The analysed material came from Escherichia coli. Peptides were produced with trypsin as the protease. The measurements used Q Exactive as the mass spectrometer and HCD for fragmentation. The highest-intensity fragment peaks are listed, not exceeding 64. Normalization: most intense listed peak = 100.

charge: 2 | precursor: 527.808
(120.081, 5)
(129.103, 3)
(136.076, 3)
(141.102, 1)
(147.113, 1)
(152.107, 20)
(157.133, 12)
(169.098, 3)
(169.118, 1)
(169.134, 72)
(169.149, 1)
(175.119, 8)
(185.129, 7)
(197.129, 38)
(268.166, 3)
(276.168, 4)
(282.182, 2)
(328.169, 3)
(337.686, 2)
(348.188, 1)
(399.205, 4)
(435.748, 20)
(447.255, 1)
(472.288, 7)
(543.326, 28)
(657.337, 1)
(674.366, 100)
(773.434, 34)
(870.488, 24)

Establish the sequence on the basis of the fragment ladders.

The precursor is at m/z 527.808, its charge is 2+, and its neutral mass is 1053.601 Da.

y-ion ladder, read starting at the C-terminus, from H2O plus a proton (19.018):
y1 175.119: +156.101 = R
y2 276.168: +101.049 = T
y(n) 472.288: +196.120 = maybe P + V; order not shown
y(n) 543.326: +71.038 = A
y(n) 674.366: +131.040 = M
y(n) 773.434: +99.068 = V
y(n) 870.488: +97.054 = P
Intact peptide (MH+) less the final y ion: 184.12 = maybe A + L/I; order not shown

b series (read from the N-terminus; start 1.007, a proton):
b2 185.129: +184.122 = maybe A + L/I; order not shown
b3 282.182: +97.053 = P

Sequence with mass gaps: <gap 184.122>PVMA<gap 196.120>TR.

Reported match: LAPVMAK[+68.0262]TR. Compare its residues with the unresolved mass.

184.122: LA, 184.121 by calculation
196.120: K[+68.0262], 196.121 by calculation
Total: 1053.600 Da calculated, 1053.601 Da from the precursor.

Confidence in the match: very strong, 99%
Peak labels: y1 175.119, y2 276.168, y3 472.288, y4 543.326, y5 674.366, y5 2+ 337.686, y6 773.434, y7 870.488, y7 2+ 435.748, b2 185.129, b3 282.182, y5-NH3 657.337, a2 157.133, int. AP-CO 141.102, int. AP 169.098, int. PV-CO 169.134, int. PV 197.129, int. AK[+68.0262] 268.166, int. PVM 328.169, int. MAK[+68.0262] 399.205